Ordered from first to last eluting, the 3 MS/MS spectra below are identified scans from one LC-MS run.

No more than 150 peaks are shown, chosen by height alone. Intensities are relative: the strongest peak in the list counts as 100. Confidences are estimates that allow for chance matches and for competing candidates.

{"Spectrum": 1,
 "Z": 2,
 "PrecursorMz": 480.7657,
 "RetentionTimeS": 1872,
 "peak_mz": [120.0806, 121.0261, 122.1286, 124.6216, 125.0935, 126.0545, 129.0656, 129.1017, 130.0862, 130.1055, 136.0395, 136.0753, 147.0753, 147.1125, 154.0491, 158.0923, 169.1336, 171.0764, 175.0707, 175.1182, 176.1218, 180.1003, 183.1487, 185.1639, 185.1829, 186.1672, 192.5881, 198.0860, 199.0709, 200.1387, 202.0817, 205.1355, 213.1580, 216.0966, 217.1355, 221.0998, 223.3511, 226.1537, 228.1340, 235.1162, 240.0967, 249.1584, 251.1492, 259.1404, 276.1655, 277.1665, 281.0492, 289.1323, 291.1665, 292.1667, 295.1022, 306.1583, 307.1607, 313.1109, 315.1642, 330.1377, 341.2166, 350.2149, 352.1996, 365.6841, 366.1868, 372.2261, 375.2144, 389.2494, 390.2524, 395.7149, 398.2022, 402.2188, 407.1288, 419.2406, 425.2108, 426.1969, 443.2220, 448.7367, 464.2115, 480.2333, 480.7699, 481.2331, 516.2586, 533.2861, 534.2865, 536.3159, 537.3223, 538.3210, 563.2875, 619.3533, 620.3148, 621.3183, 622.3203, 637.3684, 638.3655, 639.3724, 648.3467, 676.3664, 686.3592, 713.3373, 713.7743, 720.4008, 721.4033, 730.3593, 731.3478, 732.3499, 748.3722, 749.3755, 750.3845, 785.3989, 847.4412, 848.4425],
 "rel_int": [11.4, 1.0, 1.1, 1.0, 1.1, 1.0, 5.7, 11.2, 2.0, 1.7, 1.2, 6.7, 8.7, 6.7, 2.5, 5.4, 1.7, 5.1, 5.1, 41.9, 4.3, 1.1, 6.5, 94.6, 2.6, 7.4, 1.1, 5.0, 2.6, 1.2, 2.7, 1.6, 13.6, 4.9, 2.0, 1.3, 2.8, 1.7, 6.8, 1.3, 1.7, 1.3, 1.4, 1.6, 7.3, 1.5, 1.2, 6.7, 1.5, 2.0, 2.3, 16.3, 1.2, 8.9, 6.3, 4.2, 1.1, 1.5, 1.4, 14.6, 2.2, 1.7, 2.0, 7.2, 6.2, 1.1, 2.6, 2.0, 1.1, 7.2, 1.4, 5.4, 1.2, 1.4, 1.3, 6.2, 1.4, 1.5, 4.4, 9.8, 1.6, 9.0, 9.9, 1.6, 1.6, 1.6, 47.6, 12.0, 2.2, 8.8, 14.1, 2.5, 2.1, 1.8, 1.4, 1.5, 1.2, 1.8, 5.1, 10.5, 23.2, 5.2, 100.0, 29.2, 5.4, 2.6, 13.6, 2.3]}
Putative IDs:
1. LVQSNLMR [99%]
Formula: C40H73N13O12S | Monoisotopic mass: 959.5222 Da | Precursor mass error: -5.6 ppm | Bonds covered: 7 of 7 | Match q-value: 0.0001 | Taxon: Mus musculus | Observed mass: 959.517 Da
Marked peaks:
  175.12 y1
  306.16 y2
  419.24 y3
  533.29 y4
  620.31 y5
  748.37 y6
  847.44 y7
  213.16 b2
  341.22 b3
  158.09 y1-NH3
  289.13 y2-NH3
  402.22 y3-NH3
  516.26 y4-NH3
  730.36 y6-H2O
  731.35 y6-NH3
  365.68 y6-H2O 2+
  637.37 b6-H2O
  185.16 a2
  198.09 internal-QS-H2O
  200.14 internal-VQ-CO
  202.08 internal-SN
  216.10 internal-QS
  228.13 internal-VQ
  315.16 internal-VQS
  330.14 internal-QSN
  443.22 internal-QSNL
  176.12 y1 isotope
  186.17 a2 isotope
  307.16 y2 isotope
  366.19 y6-H2O 2+ isotope
  534.29 y4 isotope
  621.32 y5 isotope
  622.32 y5 2nd isotope
  732.35 y6-NH3 isotope
  749.38 y6 isotope
  750.38 y6 2nd isotope
  848.44 y7 isotope

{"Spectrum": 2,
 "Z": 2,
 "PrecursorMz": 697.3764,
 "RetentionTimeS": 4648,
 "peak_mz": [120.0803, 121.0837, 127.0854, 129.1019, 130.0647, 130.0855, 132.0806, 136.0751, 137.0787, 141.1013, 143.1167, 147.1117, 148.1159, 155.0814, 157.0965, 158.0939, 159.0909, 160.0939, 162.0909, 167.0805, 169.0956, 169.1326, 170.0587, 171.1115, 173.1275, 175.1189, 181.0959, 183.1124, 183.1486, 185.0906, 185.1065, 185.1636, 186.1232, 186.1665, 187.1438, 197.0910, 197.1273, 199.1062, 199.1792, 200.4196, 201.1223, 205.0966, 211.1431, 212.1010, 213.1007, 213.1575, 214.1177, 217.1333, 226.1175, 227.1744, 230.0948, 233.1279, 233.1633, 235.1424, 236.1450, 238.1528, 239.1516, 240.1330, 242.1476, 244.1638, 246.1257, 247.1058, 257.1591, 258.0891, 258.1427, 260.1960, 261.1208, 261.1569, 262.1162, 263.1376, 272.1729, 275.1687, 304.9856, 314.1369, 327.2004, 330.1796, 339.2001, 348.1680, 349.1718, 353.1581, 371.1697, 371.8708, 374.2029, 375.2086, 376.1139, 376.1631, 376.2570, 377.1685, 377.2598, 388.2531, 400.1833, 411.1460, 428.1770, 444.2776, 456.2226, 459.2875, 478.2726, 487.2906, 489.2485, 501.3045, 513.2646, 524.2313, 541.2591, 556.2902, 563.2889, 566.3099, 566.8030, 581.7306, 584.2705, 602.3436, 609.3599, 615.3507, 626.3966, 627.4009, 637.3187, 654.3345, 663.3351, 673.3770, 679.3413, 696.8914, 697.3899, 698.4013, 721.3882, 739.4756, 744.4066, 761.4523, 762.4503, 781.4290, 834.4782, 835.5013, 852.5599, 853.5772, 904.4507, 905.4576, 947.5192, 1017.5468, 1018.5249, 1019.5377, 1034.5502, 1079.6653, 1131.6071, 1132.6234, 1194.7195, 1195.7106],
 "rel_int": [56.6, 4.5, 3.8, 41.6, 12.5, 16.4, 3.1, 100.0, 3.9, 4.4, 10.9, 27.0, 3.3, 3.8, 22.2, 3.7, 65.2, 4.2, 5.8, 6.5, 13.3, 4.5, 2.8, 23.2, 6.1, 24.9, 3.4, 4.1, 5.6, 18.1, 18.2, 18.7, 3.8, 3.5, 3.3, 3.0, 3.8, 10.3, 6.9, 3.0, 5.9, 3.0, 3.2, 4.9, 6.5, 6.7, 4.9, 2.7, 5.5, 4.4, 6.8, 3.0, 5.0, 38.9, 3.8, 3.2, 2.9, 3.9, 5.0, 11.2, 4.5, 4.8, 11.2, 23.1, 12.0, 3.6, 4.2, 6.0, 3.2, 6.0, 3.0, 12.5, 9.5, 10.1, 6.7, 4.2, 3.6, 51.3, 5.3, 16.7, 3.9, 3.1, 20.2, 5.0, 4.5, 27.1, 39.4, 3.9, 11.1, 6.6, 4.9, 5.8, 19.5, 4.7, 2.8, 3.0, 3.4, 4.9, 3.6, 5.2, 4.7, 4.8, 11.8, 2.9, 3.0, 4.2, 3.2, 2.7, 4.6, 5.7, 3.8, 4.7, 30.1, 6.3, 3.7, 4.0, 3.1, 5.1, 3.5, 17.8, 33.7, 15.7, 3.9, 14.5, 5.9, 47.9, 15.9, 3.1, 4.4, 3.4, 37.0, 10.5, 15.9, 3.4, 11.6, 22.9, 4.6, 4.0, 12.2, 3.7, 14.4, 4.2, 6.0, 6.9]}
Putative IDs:
1. VYPSWPYLLQK [99%]
Formula: C70H100N14O16 | Monoisotopic mass: 1392.7442 Da | Precursor mass error: -4.2 ppm | Bonds covered: 7 of 10 | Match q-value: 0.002 | Taxon: Mus musculus | Observed mass: 1392.738 Da
Marked peaks:
  147.11 y1
  275.17 y2
  388.25 y3
  761.45 y6
  947.52 y7
  1034.55 y8
  1131.61 y9
  566.31 y9 2+
  263.14 b2
  129.10 y1-H2O
  130.09 y1-NH3
  257.16 y2-H2O
  258.14 y2-NH3
  1017.55 y8-NH3
  235.14 a2
  353.16 internal-PSW-H2O
  371.17 internal-PSW
  374.20 internal-PYL
  487.29 internal-PYLL
  136.08 Imm-Y
  159.09 Imm-W
  137.08 Imm-Y isotope
  148.12 y1 isotope
  160.09 Imm-W isotope
  236.15 a2 isotope
  375.21 internal-PYL isotope
  762.45 y6 isotope

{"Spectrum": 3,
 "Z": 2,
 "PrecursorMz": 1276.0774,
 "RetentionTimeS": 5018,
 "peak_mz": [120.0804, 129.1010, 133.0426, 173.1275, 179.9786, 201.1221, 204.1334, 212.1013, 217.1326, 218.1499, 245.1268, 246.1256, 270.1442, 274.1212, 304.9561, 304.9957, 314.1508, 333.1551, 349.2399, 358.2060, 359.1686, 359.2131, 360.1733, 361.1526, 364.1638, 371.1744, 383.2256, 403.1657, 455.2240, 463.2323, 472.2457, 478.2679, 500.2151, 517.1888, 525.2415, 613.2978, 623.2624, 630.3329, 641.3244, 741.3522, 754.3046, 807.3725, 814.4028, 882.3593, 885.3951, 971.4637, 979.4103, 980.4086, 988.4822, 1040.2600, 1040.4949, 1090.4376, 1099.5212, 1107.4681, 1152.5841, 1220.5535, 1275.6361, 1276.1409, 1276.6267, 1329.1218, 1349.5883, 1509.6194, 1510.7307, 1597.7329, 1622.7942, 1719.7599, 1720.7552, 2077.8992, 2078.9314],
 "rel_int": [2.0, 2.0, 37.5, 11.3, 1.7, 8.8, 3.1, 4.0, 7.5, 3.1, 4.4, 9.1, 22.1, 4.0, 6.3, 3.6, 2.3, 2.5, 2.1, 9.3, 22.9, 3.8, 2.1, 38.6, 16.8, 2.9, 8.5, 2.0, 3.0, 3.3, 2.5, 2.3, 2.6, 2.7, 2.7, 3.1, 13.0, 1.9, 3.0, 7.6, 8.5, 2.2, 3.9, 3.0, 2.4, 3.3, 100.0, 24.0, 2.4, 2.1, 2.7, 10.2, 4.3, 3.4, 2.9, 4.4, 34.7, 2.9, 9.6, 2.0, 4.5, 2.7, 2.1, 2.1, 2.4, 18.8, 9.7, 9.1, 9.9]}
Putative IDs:
1. SLC[Carbamidomethyl]IPFNPLC[Carbamidomethyl]ELQPGAMC[Carbamidomethyl]VC[Carbamidomethyl]GK [99%]
Formula: C108H175N29O32S5 | Monoisotopic mass: 2550.1562 Da | Precursor mass error: -6.2 ppm | Bonds covered: 14 of 21 | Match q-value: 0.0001 | Taxon: Mus musculus | Observed mass: 2550.140 Da
Marked peaks:
  204.13 y2
  364.16 y3
  463.23 y4
  623.26 y5
  754.30 y6
  882.36 y8
  979.41 y9
  1107.47 y10
  1220.55 y11
  1349.59 y12
  1509.62 y13
  1719.76 y15
  201.12 b2
  361.15 b3
  129.10 y1-H2O
  1090.44 y10-NH3
  173.13 a2
  333.16 a3
  212.10 internal-NP
  217.13 internal-PF-CO
  245.13 internal-PF
  246.13 internal-LC[Carbamidomethyl]-CO
  274.12 internal-LC[Carbamidomethyl]
  359.17 internal-PFN
  371.17 internal-C[Carbamidomethyl]IP
  403.17 internal-LC[Carbamidomethyl]E
  500.22 internal-PLC[Carbamidomethyl]E
  517.19 internal-PGAMC[Carbamidomethyl]
  613.30 internal-PLC[Carbamidomethyl]EL
  741.35 internal-PLC[Carbamidomethyl]ELQ
  120.08 Imm-F
  133.04 Imm-C(cam)
  360.17 internal-PFN isotope
  980.41 y9 isotope
  1720.76 y15 isotope

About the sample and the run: This one is from Mus musculus. Recorded for this sample: material: male germ cells; fraction: fraction 5. Enzymatic digestion was performed using trypsin. MS2 spectra: HCD, acquired on Q Exactive HF.